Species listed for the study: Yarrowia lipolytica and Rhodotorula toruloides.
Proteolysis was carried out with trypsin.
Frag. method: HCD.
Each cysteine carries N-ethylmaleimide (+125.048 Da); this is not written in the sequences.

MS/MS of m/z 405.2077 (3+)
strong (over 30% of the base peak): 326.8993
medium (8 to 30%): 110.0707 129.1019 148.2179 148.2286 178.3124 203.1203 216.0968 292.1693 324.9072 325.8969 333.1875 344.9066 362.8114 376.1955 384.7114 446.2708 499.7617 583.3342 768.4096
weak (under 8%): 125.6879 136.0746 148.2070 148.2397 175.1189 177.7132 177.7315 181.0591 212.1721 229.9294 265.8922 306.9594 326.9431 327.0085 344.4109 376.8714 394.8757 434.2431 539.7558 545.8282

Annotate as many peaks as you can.
ion	m/z
y1	175.1189
y3	333.1875
y4	446.2708
y5	583.3342
y5++	292.1693
y7	768.4096
y7++	384.7114
y8++	434.2431
y9++	499.7617
b2	216.0968
y7-NH3++	376.1955
H immonium	110.0707

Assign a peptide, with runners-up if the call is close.
SQMVANHLASR
P(correct): 0.99

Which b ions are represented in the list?
b2.

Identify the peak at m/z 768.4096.
That peak, m/z 768.4096, is y7: the last 7 residues (ANHLASR), charge 1+.

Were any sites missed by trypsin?
Zero.

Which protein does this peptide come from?
3-hydroxyisobutyryl-CoA hydrolase (FGENESH: predicted gene_7.106, A0A0K3CH59, Rhodotorula toruloides), residues 27 to 37.